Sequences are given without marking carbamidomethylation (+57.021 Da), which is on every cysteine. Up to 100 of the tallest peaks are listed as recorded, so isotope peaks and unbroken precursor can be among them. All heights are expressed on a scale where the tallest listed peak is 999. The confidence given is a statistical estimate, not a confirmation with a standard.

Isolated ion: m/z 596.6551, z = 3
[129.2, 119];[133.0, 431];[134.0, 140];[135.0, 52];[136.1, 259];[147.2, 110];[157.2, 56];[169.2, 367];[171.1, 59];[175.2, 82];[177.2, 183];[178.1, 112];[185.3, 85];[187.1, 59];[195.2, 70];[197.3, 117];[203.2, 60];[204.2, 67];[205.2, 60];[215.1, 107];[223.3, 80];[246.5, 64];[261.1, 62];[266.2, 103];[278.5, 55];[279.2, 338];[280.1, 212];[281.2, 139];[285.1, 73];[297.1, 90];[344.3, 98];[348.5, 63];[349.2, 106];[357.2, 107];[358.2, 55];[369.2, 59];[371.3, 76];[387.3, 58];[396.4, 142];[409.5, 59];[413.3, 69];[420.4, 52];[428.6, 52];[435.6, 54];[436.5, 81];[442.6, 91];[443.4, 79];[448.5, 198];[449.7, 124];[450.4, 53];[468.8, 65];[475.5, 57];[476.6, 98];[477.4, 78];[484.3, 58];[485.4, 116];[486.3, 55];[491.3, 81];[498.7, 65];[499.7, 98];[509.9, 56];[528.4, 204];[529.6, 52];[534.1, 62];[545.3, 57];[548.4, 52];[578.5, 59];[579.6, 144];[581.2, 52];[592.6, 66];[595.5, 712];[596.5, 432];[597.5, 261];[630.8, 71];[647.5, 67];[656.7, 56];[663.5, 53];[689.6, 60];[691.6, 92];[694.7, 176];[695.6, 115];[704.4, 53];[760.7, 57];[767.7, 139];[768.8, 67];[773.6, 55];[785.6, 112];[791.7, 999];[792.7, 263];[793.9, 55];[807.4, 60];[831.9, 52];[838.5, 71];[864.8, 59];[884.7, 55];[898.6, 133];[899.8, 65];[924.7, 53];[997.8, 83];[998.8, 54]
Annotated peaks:
791.7 y7
792.7 y7 isotope
528.4 b5
448.5 y4
694.7 y6
898.6 b8
129.2 b2
785.6 b7
349.2 y3
266.2 b3
499.7 b9²⁺
997.8 b9
175.2 y1 or y3²⁺
899.8 b8 isotope
578.5 y5-NH3
773.6 y7-H2O
998.8 b9 isotope
529.6 b5 isotope
Peptide matches:
1) AGHFDKEIVPVFVSSR (0.99)
Theoretical neutral mass: 1786.9366 Da
Bond coverage: 9 of 15
Stretches of unproven order: A1-G2, F4-D5, K6-E7, V11-F12, S14-R16

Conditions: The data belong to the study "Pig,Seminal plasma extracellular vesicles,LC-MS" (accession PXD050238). Material from Sus scrofa domesticus was analysed. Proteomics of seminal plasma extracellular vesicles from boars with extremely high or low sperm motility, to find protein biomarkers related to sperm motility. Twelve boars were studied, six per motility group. Sample details: strain: Yorkshire; material: seminal plasma extracellular vesicles; extract: ultracentrifugation-isolated vesicles, urea lysis, FASP trypsin digest. The proteins underwent trypsin digestion. Data were collected with HCD fragmentation on Orbitrap Fusion. Fragment m/z values are accurate only to about 0.5.